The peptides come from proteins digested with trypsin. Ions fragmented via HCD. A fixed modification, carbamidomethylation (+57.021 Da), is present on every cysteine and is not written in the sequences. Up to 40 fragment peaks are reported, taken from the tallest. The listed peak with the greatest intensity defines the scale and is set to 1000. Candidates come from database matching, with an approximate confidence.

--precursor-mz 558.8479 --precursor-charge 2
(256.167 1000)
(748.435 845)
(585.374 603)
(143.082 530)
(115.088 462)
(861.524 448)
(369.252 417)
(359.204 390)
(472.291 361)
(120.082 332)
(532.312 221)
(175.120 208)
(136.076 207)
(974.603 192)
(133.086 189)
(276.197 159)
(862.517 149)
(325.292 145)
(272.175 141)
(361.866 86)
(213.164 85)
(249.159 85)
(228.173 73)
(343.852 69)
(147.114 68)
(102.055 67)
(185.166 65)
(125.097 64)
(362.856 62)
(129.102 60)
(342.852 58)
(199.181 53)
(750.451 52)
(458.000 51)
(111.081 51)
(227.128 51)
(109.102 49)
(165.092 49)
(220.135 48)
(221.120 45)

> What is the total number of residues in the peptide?
Length: 9 residues.

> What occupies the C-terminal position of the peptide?
Residue: arginine (R).

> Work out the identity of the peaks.
| m/z | ion |
|---|---|
| 175.120 | y1 |
| 272.175 | y2 |
| 359.204 | y3 |
| 472.291 | y4 |
| 585.374 | y5 |
| 748.435 | y6 |
| 861.524 | y7 |
| 974.603 | y8 |
| 143.082 | b1 |
| 256.167 | b2 |
| 369.252 | b3 |
| 532.312 | b4 |
| 115.088 | a1 |
| 228.173 | a2 |
| 136.076 | imm Y |

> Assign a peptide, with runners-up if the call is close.
(carb)-VLLYLLSPR
Certainty: 99%
Other candidates: nothing close